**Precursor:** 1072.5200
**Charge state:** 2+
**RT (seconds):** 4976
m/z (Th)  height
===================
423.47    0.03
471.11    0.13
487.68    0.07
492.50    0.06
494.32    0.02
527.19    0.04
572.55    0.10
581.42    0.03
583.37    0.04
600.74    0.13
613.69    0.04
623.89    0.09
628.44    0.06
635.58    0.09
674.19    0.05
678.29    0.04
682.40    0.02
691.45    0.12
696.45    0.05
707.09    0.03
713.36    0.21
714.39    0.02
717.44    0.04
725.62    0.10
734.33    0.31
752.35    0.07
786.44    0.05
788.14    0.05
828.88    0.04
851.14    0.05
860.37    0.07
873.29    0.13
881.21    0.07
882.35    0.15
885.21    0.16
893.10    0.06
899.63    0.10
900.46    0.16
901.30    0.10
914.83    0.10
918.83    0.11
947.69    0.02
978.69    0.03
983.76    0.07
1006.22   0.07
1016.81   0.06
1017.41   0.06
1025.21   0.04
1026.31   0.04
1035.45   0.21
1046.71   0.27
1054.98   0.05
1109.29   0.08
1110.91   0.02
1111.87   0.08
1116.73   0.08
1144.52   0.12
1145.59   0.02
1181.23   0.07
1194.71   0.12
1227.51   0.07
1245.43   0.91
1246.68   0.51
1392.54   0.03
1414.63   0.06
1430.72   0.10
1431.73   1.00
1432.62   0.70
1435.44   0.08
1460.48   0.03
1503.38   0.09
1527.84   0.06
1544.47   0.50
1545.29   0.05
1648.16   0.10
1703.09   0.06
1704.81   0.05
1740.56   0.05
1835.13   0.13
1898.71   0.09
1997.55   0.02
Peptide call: WGDQLIWTQTYEEALYK
Match probability: 99%
Other possibilities: n/a
Molecular formula: C101H142N22O30
Theoretical neutral mass: 2143.0262 Da
Precursor mass error: -0.4 ppm
Observed mass: 2143.025 Da
Termini: one end was not made by the enzyme
Stretches of unproven order: W1-L5, Q9-Y11, Y16-K17
Identified fragments:
- y_3, 423.47
- y_4, 494.32
- b_5-NH3, 583.37
- b_6-NH3, 696.45
- b_6, 713.36
- b_6 M+1, 714.39
- y_6-H2O, 734.33
- y_6, 752.35
- b_7-NH3, 882.35
- b_7, 899.63
- y_9, 1144.52
- y_9 M+1, 1145.59
- y_10-H2O, 1227.51
- y_10, 1245.43
- b_11, 1392.54
- y_11-NH3, 1414.63
- y_11, 1431.73
- y_11 M+1, 1432.62
- y_12-NH3, 1527.84
- y_12, 1544.47
- y_12 M+1, 1545.29
- b_14-NH3, 1704.81
- b_15, 1835.13

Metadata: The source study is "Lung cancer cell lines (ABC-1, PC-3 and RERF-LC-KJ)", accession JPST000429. Material from Homo sapiens was analysed. Digestion protease: trypsin. Fragmentation by CID; spectra measured on LTQ Orbitrap. MS2 resolution: low (0.5 m/z tolerance).